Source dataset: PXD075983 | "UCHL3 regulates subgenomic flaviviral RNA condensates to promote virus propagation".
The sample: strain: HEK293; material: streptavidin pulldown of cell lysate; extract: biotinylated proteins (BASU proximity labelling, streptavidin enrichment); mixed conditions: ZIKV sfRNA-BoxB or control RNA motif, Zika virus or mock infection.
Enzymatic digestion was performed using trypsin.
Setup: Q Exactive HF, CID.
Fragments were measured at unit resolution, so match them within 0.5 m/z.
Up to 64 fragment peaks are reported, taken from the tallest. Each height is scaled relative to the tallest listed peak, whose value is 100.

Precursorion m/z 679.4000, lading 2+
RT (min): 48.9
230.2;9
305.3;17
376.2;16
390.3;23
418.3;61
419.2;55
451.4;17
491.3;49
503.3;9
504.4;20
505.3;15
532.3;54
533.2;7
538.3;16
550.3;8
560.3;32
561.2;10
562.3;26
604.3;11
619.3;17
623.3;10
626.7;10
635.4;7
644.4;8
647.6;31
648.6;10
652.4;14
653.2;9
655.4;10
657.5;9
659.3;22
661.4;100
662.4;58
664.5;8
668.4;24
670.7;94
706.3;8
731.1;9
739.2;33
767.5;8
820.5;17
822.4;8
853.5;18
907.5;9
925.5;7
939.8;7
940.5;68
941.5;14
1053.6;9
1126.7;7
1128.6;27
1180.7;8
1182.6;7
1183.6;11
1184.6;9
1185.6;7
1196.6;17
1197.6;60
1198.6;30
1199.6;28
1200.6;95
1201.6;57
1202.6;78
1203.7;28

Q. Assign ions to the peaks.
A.
y1 451.4
y2 538.3
y3 652.4
y4 739.2
y5 853.5
y6 940.5
b1 418.3
b3 619.3
b4 706.3
b5 820.5
b6 907.5
y3-17 635.4
a1 390.3
precursor-18(2+) 670.7
y6 M+1 941.5

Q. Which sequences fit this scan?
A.
  [+304.2071]-LSNSNSK[+304.2071] - high